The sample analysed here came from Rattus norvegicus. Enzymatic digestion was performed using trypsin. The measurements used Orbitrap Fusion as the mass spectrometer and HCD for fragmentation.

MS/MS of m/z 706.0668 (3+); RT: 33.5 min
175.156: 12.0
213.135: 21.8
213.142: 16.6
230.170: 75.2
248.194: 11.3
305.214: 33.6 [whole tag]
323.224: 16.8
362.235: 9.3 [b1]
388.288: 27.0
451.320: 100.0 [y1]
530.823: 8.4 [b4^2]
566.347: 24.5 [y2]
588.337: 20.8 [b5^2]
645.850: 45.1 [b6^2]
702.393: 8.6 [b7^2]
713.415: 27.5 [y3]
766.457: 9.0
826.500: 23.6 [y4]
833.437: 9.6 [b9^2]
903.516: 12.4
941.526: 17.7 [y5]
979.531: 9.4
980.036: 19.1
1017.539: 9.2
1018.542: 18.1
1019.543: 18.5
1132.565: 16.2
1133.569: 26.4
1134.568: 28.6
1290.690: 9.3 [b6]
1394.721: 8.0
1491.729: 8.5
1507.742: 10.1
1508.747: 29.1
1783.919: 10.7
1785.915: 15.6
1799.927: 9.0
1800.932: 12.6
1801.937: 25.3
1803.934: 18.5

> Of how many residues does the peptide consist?
10 residues.

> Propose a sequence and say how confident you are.
1) (tmtpro)-GK(tmtpro)EHDDIFDK(tmtpro), probability 0.99

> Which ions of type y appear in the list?
y1, y2, y3, y4 and y5.

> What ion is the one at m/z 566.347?
The ion at m/z 566.347 is y2, corresponding to the last 2 residues (DK), charge 1+.

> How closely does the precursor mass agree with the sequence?
+0.2 ppm, based on a calculated m/z of 706.0667.